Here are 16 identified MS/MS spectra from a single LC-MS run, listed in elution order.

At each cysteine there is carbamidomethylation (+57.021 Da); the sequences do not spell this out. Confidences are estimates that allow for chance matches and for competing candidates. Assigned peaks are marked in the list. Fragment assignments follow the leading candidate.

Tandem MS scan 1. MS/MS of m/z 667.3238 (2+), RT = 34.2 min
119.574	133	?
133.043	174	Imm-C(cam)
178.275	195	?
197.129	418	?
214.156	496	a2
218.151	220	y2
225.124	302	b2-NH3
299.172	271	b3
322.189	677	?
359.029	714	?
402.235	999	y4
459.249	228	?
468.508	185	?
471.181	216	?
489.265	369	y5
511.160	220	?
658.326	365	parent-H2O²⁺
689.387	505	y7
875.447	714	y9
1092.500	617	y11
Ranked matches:
1) QLGCGESLSPSAK - 99%
Mass error: -1.0 ppm | Bond coverage: 7 of 12 | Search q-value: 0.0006 | Organism: Zalophus californianus | Residues the ladder does not order: Q1-L2, G5-E6, S7-L8, P10-S11, A12-K13

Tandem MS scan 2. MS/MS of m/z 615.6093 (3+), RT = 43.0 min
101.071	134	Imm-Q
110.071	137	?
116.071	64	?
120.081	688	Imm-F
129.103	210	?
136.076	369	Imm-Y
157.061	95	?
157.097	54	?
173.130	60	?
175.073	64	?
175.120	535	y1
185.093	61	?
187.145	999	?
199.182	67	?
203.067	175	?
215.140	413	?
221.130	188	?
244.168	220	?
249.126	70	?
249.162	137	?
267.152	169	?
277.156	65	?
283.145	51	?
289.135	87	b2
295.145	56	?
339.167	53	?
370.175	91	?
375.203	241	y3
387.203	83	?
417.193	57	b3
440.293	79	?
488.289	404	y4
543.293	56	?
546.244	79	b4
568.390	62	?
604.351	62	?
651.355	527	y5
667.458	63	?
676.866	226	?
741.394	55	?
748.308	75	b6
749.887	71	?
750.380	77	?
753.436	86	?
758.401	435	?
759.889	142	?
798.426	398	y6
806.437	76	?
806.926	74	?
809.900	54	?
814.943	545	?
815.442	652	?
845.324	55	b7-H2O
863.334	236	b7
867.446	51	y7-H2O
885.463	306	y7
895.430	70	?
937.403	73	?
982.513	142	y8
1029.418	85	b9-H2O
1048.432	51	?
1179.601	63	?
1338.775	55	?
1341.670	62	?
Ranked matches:
1) CKQESDDPSFYLAER - 99%
Mass error: +0.8 ppm | Bond coverage: 11 of 14 | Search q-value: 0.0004 | Organism: Zalophus californianus | Residues the ladder does not order: C1-K2, S5-D6, A13-E14

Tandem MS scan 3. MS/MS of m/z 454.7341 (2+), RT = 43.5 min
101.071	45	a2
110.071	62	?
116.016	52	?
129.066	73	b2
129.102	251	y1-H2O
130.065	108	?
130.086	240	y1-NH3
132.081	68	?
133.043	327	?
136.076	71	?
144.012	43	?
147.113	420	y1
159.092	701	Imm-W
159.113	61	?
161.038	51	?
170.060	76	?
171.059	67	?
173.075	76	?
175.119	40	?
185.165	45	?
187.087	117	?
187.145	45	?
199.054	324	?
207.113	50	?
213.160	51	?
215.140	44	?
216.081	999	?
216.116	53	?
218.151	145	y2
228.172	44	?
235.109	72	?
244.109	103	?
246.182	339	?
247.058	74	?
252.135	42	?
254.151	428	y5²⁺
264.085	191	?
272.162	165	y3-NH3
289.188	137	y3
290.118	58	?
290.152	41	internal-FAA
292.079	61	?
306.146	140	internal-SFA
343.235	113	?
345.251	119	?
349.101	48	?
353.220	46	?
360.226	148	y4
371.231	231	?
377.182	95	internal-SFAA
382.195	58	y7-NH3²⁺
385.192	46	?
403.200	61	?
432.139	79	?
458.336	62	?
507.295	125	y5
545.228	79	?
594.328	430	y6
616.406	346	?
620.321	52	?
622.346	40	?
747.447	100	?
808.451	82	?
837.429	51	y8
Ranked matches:
1) AGWSFAAAK - 99%
Mass error: -1.7 ppm | Bond coverage: 8 of 8 | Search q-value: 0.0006 | Organism: Zalophus californianus | Residues the ladder does not order: none

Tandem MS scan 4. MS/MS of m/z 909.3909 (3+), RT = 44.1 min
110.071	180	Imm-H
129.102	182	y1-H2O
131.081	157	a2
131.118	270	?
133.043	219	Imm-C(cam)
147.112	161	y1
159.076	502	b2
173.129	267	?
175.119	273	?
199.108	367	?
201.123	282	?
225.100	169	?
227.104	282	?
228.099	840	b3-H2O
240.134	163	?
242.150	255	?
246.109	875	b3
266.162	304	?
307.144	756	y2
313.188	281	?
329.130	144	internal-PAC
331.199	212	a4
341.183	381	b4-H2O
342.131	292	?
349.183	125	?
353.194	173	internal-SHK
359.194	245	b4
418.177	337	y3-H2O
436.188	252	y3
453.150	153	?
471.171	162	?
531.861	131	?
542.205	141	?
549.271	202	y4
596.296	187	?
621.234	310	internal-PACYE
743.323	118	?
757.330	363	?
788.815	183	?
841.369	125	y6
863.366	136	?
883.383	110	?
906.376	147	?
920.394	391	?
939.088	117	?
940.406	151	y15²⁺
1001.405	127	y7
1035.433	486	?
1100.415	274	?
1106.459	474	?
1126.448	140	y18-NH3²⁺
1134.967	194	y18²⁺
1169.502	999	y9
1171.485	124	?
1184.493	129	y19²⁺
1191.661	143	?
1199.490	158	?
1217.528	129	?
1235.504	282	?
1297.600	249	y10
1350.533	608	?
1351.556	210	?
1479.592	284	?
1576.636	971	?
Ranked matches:
1) TGSIVCDNDGWSHKPACYEIECK - 99%
Mass error: -2.3 ppm | Bond coverage: 13 of 22 | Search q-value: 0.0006 | Organism: Zalophus californianus | Residues the ladder does not order: T1-G2, C6-N8, D9-H13, P15-A16, Y18-E19

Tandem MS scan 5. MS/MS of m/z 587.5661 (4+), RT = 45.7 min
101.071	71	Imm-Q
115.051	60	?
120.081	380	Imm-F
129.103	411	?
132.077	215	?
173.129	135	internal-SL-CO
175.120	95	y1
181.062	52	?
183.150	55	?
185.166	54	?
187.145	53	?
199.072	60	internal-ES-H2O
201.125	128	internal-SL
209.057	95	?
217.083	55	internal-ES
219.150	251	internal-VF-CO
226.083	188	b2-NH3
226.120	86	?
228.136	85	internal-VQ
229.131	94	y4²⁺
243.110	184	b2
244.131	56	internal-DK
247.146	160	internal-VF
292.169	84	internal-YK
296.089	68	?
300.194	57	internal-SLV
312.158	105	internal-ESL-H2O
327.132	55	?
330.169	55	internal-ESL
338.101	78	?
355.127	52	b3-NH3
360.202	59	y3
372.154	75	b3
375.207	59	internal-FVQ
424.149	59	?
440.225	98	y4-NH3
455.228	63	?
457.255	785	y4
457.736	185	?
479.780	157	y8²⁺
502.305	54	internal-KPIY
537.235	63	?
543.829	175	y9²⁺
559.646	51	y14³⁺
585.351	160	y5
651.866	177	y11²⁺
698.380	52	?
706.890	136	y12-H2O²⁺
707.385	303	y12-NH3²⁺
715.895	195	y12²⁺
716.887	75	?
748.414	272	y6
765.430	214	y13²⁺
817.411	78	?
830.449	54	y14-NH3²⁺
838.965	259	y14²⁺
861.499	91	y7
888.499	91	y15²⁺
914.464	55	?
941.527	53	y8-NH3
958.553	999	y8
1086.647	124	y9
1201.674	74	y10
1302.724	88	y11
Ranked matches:
1) NQESLVFVQTDKPIYKPGQR - 99%
Mass error: +0.9 ppm | Bond coverage: 16 of 19 | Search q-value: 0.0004 | Organism: Zalophus californianus | Residues the ladder does not order: N1-Q2, S4-L5, G18-Q19

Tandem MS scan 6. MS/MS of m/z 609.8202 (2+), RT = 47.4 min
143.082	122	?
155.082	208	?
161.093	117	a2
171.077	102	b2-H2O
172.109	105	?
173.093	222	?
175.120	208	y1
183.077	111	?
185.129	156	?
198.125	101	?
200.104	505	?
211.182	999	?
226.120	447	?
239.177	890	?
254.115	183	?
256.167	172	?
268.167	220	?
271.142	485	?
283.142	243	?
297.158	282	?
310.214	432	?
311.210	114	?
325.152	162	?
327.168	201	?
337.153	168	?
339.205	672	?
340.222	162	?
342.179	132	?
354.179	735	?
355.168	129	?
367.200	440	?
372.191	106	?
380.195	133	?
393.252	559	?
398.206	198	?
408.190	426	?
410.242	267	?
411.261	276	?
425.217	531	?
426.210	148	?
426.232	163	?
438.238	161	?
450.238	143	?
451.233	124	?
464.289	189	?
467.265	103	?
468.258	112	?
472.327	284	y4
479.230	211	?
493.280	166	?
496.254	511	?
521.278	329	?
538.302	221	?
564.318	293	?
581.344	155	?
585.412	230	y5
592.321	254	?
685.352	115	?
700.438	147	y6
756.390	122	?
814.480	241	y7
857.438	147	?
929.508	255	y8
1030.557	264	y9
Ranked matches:
1) STTDNDIALLR - 90%
Mass error: +0.5 ppm | Bond coverage: 7 of 10 | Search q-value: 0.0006 | Organism: Zalophus californianus | Residues the ladder does not order: S1-T2, A8-L10

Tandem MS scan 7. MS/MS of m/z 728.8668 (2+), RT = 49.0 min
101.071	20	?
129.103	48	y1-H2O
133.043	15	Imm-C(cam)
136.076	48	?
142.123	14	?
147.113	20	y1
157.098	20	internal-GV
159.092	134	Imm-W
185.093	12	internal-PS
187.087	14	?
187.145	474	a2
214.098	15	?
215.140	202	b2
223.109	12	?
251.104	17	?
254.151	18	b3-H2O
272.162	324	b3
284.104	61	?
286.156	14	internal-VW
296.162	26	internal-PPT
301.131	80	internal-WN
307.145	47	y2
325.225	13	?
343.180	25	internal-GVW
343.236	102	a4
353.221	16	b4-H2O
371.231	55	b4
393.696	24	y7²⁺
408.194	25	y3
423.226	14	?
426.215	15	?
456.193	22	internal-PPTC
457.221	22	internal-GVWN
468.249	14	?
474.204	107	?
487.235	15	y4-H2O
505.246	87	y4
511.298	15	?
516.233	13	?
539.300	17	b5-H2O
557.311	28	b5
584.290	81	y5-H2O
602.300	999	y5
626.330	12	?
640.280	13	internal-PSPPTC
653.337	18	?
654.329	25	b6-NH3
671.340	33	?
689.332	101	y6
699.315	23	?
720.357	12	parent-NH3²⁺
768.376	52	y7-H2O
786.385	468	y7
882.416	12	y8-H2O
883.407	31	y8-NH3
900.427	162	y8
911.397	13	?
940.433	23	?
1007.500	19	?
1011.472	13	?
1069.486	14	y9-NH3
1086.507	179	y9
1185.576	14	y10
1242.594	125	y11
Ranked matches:
1) TIGVWNPSPPTCK - 99%
Mass error: +0.7 ppm | Bond coverage: 11 of 12 | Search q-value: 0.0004 | Organism: Zalophus californianus | Residues the ladder does not order: T1-I2

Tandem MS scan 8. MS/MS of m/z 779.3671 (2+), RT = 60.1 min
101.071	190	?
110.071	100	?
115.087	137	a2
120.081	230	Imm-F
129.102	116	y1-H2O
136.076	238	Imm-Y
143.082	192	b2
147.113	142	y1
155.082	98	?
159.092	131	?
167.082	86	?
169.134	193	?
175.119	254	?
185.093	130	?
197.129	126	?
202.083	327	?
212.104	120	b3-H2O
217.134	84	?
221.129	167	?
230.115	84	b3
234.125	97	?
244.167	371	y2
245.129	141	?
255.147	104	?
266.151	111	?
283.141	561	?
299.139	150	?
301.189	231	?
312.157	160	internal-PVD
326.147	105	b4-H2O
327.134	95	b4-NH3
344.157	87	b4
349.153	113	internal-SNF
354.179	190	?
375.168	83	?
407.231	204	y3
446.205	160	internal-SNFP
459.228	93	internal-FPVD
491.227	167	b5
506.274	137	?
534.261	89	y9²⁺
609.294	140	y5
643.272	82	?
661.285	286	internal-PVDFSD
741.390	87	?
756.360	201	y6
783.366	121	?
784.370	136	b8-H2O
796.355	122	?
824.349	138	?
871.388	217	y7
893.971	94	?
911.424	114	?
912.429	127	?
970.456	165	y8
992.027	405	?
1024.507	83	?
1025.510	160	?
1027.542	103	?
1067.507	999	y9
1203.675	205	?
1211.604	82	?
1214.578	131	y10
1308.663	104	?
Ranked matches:
1) AASNFPVDFSDYPK - 99%
Mass error: +3.2 ppm | Bond coverage: 11 of 13 | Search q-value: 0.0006 | Organism: Zalophus californianus | Residues the ladder does not order: S10-D11

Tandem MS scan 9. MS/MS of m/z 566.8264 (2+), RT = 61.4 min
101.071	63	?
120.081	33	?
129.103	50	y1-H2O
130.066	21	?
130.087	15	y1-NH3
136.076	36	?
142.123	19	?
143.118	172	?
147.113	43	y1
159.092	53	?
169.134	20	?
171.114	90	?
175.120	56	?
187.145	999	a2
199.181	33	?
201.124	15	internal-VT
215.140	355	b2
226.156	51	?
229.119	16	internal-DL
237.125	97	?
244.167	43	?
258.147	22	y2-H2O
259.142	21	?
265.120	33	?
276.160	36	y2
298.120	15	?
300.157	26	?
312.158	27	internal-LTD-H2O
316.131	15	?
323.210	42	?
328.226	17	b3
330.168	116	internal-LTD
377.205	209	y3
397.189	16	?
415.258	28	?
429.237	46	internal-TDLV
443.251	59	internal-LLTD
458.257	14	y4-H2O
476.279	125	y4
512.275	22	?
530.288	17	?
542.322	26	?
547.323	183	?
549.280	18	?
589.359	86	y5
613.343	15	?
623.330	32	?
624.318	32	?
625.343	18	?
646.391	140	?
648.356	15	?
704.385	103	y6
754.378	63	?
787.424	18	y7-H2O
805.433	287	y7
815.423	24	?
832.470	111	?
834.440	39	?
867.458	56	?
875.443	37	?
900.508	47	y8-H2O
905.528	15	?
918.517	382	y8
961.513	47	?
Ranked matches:
1) TLLTDLVTEK - 99%
Mass error: -0.4 ppm | Bond coverage: 8 of 9 | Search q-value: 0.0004 | Organism: Zalophus californianus | Residues the ladder does not order: T1-L2

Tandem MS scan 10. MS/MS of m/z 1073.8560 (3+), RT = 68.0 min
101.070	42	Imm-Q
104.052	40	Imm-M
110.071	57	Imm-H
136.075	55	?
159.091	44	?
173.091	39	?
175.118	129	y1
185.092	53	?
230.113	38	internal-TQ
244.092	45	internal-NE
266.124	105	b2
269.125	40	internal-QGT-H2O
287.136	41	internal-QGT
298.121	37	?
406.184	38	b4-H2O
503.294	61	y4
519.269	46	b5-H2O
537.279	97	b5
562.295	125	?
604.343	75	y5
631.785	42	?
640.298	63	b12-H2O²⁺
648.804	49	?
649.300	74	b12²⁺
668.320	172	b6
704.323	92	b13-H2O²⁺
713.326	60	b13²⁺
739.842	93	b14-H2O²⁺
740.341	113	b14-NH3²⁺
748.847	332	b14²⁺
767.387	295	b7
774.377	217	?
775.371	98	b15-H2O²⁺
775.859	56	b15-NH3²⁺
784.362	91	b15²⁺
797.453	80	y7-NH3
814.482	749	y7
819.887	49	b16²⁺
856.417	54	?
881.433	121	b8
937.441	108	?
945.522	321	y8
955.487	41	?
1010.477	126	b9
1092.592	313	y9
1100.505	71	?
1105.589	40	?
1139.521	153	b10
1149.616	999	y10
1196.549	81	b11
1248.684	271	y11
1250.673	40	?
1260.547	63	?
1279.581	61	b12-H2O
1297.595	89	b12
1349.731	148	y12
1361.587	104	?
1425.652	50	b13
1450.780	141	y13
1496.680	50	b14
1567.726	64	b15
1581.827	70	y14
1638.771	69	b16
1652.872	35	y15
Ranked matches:
1) HQGTIMVNEEGTQAAAMTTVGFMPLTTQVR - 99%
Mass error: -1.9 ppm | Bond coverage: 23 of 29 | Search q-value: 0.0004 | Organism: Zalophus californianus | Residues the ladder does not order: H1-Q2, G3-I5, P24-L25, T27-V29

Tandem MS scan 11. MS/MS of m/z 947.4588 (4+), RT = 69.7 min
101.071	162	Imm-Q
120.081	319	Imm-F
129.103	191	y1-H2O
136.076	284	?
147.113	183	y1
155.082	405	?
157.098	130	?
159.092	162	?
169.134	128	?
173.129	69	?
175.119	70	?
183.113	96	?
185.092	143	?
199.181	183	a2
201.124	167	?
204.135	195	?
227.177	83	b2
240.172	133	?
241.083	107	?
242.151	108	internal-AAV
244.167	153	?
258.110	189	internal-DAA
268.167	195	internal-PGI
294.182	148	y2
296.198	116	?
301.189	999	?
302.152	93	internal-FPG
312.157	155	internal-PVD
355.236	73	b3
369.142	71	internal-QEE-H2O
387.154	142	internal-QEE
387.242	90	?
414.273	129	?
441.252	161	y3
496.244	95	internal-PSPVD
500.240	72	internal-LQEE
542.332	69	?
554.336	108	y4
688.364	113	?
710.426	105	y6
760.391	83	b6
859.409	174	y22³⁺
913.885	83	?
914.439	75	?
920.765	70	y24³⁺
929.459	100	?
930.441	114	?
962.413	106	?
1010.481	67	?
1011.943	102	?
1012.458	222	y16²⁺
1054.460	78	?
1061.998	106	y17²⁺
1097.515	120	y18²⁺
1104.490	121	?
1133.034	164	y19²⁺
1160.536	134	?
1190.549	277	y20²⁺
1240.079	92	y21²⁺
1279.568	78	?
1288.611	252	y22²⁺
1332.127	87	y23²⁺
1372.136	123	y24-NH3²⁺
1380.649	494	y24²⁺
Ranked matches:
1) LLQEEFPGIPSPVDAAVECHRGECQQEGVLFFK - 99%
Mass error: -3.2 ppm | Bond coverage: 17 of 32 | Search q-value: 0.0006 | Organism: Zalophus californianus | Residues the ladder does not order: E4-F6, P7-I9, E18-E27, G28-V29

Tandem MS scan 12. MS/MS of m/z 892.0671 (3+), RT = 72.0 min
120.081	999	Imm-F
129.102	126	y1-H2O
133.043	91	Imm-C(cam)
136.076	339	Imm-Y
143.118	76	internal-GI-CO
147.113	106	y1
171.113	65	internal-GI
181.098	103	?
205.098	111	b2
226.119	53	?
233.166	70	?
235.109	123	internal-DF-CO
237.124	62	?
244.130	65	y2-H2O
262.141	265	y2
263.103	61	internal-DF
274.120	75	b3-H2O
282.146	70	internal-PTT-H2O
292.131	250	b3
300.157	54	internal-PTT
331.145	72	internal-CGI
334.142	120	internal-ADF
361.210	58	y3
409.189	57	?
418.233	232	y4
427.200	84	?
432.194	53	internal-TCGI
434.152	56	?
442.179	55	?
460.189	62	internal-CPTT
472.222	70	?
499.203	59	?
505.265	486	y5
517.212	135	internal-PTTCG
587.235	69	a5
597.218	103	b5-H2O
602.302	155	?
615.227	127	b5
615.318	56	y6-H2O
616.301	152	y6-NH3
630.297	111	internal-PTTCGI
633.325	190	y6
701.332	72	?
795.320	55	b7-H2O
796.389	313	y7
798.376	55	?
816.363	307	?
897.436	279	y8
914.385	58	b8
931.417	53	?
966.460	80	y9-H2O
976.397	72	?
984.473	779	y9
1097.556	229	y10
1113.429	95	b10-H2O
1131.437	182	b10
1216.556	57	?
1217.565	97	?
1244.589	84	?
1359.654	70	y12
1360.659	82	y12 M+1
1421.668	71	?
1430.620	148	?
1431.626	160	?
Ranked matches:
1) FGSYCPTTCGIADFLSTYQSGVDK - 99%
Mass error: +2.5 ppm | Bond coverage: 16 of 23 | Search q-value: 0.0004 | Organism: Zalophus californianus | Residues the ladder does not order: F1-G2, Y4-C5, P6-T8, C9-G10, I11-A12, D13-F14

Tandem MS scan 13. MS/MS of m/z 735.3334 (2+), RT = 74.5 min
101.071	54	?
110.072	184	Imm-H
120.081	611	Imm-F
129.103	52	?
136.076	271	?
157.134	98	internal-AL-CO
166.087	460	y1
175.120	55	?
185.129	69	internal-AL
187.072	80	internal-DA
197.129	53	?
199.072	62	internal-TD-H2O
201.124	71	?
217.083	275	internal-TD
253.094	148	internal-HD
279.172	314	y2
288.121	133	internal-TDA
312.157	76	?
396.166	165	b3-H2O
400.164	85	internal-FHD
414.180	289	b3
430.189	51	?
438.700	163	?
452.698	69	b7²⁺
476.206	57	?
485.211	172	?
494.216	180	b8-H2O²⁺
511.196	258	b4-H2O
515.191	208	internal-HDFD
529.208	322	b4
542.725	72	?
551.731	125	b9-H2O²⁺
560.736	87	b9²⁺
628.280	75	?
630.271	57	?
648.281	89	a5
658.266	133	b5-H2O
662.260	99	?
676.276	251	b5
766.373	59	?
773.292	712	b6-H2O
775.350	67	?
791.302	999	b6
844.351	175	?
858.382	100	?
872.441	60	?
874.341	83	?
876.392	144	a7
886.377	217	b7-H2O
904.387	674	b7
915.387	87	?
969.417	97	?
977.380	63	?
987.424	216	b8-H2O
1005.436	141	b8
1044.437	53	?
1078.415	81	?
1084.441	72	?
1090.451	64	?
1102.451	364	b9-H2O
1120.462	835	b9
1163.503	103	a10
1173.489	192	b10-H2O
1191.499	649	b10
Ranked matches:
1) EFHDFDLTDALF - 99%
Mass error: +0.8 ppm | Bond coverage: 9 of 11 | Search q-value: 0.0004 | Organism: Zalophus californianus | Residues the ladder does not order: E1-H3

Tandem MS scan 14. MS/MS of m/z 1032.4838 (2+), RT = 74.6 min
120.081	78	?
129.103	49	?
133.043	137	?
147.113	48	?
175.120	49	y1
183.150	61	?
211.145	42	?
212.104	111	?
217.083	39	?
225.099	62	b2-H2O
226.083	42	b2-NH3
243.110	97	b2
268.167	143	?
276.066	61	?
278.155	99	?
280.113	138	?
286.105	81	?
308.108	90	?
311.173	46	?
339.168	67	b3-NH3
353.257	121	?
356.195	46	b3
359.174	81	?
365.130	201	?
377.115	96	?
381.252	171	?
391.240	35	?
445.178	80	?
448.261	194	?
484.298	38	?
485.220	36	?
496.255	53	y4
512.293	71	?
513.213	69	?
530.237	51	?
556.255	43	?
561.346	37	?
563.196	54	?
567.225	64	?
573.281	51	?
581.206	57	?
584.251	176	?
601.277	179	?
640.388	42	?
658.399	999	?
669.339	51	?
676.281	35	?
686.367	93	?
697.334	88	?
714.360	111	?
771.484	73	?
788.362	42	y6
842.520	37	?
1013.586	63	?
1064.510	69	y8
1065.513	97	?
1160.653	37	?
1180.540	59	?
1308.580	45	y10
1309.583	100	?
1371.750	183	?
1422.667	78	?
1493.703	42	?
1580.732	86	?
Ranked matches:
1) QNLESAIEDYLYEYSAR - 90%
Mass error: +2.3 ppm | Bond coverage: 7 of 16 | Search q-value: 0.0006 | Organism: Zalophus californianus | Residues the ladder does not order: Q1-N2, E4-I7, E8-D9, Y10-L11, Y12-E13, Y14-A16

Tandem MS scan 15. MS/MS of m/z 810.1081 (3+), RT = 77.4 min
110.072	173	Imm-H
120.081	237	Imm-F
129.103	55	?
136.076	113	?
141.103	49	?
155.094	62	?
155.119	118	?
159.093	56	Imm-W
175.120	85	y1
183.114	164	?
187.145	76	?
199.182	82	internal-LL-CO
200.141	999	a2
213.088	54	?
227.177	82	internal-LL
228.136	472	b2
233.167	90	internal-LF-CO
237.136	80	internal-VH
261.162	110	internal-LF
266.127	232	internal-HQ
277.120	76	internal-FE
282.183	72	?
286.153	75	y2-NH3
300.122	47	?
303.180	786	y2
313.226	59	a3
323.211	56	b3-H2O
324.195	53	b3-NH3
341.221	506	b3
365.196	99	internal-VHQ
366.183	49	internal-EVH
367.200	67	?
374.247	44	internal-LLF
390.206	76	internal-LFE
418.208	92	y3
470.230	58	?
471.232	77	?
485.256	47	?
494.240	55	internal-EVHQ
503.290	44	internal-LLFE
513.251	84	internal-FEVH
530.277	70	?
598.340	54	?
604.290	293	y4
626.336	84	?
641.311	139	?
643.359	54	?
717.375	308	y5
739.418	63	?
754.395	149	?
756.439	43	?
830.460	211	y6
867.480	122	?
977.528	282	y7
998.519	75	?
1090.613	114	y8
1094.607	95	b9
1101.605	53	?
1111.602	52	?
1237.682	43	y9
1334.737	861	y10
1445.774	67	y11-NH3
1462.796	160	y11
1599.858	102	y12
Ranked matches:
1) NLLLFEVHQPFLFLLWDQR - 99%
Mass error: -3.2 ppm | Bond coverage: 14 of 18 | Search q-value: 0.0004 | Organism: Zalophus californianus | Residues the ladder does not order: N1-L2, L4-V7

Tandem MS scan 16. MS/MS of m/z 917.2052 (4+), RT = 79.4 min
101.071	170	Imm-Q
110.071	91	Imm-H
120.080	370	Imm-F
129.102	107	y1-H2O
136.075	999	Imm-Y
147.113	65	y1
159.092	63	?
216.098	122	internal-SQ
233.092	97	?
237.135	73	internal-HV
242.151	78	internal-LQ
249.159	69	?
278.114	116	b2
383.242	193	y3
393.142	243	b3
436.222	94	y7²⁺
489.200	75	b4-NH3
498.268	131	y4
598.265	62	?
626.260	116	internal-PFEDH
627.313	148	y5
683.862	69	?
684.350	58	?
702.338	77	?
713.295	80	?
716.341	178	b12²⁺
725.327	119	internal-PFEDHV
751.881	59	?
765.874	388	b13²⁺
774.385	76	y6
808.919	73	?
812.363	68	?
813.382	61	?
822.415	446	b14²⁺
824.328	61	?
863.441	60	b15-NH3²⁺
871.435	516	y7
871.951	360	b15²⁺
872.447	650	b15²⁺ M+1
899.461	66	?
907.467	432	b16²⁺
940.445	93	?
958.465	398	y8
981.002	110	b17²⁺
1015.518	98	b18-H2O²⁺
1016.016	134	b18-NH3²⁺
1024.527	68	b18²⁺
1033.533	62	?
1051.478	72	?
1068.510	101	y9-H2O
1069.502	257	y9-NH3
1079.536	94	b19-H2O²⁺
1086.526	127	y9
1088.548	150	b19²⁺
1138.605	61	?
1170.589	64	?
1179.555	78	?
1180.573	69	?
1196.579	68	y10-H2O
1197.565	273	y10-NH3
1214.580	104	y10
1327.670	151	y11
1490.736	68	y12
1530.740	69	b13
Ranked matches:
1) YNDLGEEHFRGLVLVAFSQYLQQSPFEDHVK - 99%
Mass error: -0.9 ppm | Bond coverage: 20 of 30 | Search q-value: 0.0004 | Organism: Zalophus californianus | Residues the ladder does not order: Y1-N2, L4-L12, H29-V30

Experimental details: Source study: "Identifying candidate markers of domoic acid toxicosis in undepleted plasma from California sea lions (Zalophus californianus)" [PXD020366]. The origin of the sample is Zalophus californianus. Re-analysis of undepleted plasma from California sea lions with or without chronic domoic acid toxicosis, to find candidate protein markers of the disease. 31 plasma samples (14 with toxicosis, 17 without) were analysed in randomized order by label-free shotgun proteomics, with a pooled sample as technical replicate. The digest was prepared with trypsin. Mass spectrometer: Orbitrap Fusion Lumos.